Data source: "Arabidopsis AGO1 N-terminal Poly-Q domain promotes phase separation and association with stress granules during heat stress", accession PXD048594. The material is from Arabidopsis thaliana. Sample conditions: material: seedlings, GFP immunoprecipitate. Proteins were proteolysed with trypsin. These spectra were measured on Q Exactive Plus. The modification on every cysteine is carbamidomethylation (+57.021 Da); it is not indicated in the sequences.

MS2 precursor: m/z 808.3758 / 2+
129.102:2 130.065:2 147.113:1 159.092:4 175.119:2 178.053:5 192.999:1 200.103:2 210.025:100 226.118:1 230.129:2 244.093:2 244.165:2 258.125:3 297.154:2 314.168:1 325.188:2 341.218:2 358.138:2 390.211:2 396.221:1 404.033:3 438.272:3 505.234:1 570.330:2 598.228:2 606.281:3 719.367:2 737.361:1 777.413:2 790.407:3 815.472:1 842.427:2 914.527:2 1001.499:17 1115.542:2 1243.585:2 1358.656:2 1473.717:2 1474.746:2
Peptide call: WADQNPNALTDSQR
Est. probability: 0.99
Modifications: none | Molecular formula: C67H102N22O25 | Calculated mass: 1614.7386 Da | Mass error: -1.0 ppm | Intensity explained: 25% | Bonds covered: 10 of 13 | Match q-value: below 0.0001 | Stretches of unproven order: W1-A2, P6-N7, S12-Q13
Annotated peaks:
y9	1001.50
imm(W)	159.09
y5	606.28
y7	790.41
b2	258.13
y6	719.37
y3	390.21
y10	1115.54
b5-NH3	598.23
y12	1358.66
a2	230.13
y1	175.12
y11	1243.59
int(PNAL)	396.22
y4	505.23